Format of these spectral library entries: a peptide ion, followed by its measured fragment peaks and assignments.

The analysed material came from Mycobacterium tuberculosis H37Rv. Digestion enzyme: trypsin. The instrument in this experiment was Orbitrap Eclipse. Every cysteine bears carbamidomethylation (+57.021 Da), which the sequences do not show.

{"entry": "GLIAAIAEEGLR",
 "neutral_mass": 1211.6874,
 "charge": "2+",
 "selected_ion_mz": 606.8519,
 "mzs": [120.081,136.075,143.118,157.133,158.093,171.113,175.119,181.649,181.666,185.128,185.165,199.180,200.140,201.123,217.133,221.084,223.108,239.176,242.149,245.129,256.165,272.172,284.197,285.194,313.187,316.165,322.188,327.203,345.225,355.234,381.251,398.278,422.309,426.272,474.267,482.275,518.225,548.319,553.274,589.272,593.306,599.376,603.312,647.386,652.339,674.347,718.425,755.360,765.420,787.432,804.437,818.428,841.446,842.401,858.283,858.468,865.494,879.474,895.519,929.505,962.547,1042.589,1043.607,1089.598],
 "intensities": [118,118,212,93,59,129,210,47,108,112,71,46,45,80,97,62,55,61,71,83,104,56,232,109,172,73,61,39,151,137,76,94,47,185,134,62,108,91,172,40,55,76,273,121,116,780,224,42,42,694,42,40,43,55,42,798,129,73,46,999,98,127,64,43],
 "ann": ["","","a2","int. IA-CO","y1-NH3","b2","y1","","","int. IA","","","","","","","","","","","int. IAA","","b3","","","","","int. AAIA","y3","b4","","a5","","b5","y4","","","","","","","","y5","","","y6","","","","y7","","","y8-NH3","","","y8","","","","y9","","y10","",""]}
P(correct): 0.99

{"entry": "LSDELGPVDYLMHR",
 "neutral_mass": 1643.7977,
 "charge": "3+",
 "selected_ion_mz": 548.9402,
 "mzs": [120.081,129.102,136.076,147.113,163.112,169.133,173.128,175.119,181.665,185.129,185.165,197.128,201.124,203.066,213.160,215.139,217.082,242.151,245.077,246.157,256.166,263.161,294.181,312.173,317.194,329.193,332.110,342.205,365.219,369.178,391.250,391.752,428.263,430.275,443.221,445.194,473.285,515.764,525.316,544.273,556.305,584.319,601.339,629.402,638.400,639.404,685.443,712.440,719.366,762.369,763.370,767.461,776.435,781.493,782.500,821.440,834.394,875.462,876.458,933.461,1004.514,1005.516,1030.515,1087.537],
 "intensities": [163,123,147,74,323,186,245,271,110,99,172,121,254,86,76,78,83,79,169,79,138,244,126,116,142,214,185,74,84,74,91,209,113,93,192,74,329,248,999,328,162,130,221,139,122,137,161,76,274,183,325,78,173,100,225,81,431,110,221,126,178,226,330,412],
 "ann": ["","","Imm-Y","","","","a2","y1","","","","","b2","","","","","","","","","","","","","","int. SDE","","","int. GPVD","","","","","y3","b4","","y8++","","y9++","y4","","","","","","","","y5","","","","","","","","y6","","","y7","","","y8","y9"]}
P(correct): 0.99